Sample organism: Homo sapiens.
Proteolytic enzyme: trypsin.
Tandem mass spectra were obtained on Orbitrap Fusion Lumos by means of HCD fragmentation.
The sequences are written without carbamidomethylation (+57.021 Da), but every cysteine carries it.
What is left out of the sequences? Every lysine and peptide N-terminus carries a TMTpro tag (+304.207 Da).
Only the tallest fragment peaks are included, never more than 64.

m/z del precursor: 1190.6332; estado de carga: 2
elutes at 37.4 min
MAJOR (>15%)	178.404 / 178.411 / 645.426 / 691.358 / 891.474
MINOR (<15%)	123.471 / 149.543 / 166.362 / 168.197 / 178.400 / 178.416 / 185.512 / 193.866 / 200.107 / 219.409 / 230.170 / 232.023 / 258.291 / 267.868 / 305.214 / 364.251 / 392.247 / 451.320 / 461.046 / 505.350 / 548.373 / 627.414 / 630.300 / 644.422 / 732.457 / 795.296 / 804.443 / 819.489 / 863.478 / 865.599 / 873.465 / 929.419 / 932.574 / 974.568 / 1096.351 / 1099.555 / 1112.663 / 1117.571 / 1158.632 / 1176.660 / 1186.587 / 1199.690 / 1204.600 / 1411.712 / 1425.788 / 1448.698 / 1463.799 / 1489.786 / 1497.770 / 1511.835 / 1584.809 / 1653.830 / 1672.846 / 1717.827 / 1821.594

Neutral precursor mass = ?
Computed: 2379.252 Da. Method: (m/z − 1.00728) × 2.

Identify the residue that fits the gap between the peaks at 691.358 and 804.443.
The step is 113.085; leucine or isoleucine (L/I) has residue mass 113.084 and matches it.

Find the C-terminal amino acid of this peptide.
K, lysine.

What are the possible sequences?
SPSDLSPESPM[Oxidation]LSSPPK [very high]

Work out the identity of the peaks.
y3	645.426
b6	891.474
b4	691.358
b1	392.247
y4	732.457
b5	804.443
b9	1204.600
precursor-CH4SO(2+)	1158.632
y1	451.320
y8-CH4SO	1112.663
y2	548.373
b8	1117.571
y5	819.489
y8	1176.660
y11	1489.786
y11-CH4SO	1425.788
b6-H2O	873.465
b9-H2O	1186.587
a1	364.251
y6	932.574
y9-CH4SO	1199.690
b14-H2O	1717.827
b12-CH4SO	1497.770
b11	1448.698
a6	863.478
b13-CH4SO	1584.809
intact tag	305.214
y3-H2O	627.414
b8-H2O	1099.555